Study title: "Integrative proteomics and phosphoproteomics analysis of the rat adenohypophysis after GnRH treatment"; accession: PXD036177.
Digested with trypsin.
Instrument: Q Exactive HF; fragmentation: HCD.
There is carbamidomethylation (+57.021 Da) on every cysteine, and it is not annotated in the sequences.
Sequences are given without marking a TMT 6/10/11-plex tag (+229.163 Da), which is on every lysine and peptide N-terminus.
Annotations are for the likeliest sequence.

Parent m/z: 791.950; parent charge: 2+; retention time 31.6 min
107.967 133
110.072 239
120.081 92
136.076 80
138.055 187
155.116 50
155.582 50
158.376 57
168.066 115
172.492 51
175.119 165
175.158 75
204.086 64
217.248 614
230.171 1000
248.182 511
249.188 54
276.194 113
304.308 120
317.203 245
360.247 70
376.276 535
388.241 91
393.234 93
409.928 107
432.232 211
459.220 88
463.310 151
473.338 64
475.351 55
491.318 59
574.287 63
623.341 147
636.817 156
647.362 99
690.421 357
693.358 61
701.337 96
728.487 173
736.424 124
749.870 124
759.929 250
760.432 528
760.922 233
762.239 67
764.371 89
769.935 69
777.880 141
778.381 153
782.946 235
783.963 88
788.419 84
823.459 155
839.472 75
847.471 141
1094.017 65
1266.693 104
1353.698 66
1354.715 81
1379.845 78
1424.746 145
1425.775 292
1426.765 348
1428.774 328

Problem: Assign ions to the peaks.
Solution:
y1+: 376.276
y2+: 463.310
y3+: 623.341
y4+: 736.424
y5+: 823.459
y10+: 1266.693
b1+: 317.203
b2+: 388.241
b5+: 647.362
b7+: 847.471
a2+: 360.247
precursor-H2O++: 782.946
whole tag: 230.171

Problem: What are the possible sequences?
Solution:
1. SAGTTLSICSK - very strong

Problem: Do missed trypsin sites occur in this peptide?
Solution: No.